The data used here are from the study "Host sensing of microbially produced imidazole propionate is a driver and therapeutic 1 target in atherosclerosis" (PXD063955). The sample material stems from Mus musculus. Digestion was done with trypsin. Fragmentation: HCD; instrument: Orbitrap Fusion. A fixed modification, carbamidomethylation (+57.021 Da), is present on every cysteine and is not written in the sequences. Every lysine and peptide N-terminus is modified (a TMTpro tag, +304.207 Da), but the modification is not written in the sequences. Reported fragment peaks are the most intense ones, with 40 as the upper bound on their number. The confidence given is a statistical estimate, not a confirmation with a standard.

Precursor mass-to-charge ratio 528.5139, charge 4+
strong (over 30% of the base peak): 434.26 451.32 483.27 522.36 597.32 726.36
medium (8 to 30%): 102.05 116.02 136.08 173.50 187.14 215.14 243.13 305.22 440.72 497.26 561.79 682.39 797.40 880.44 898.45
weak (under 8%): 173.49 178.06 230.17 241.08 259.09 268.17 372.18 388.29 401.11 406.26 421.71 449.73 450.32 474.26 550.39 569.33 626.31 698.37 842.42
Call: EYEATLEECCAK
Probability correct: 0.99
Lower-ranked matches: none
Matched intensity: 77% | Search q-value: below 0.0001 | Neutral mass: 2110.026 Da | Stretches of unproven order: L6-E8
Peak assignments: 451.32 = y1 | 726.36 = b3 | 522.36 = y2 | 434.26 = b1 | 597.32 = b2 | 797.40 = b4 | 136.08 = Imm-Y | 880.44 = b5-H2O | 682.39 = y3 | 102.05 = Imm-E | 898.45 = b5 | 215.14 = internal-TL | 305.22 = cleaved tag | 243.13 = internal-LE | 187.14 = internal-TL-CO | 569.33 = a2 | 241.08 = internal-EE-H2O | 698.37 = a3 | 842.42 = y4 | 259.09 = internal-EE | 406.26 = a1 | 372.18 = internal-LEE | 421.71 = y4++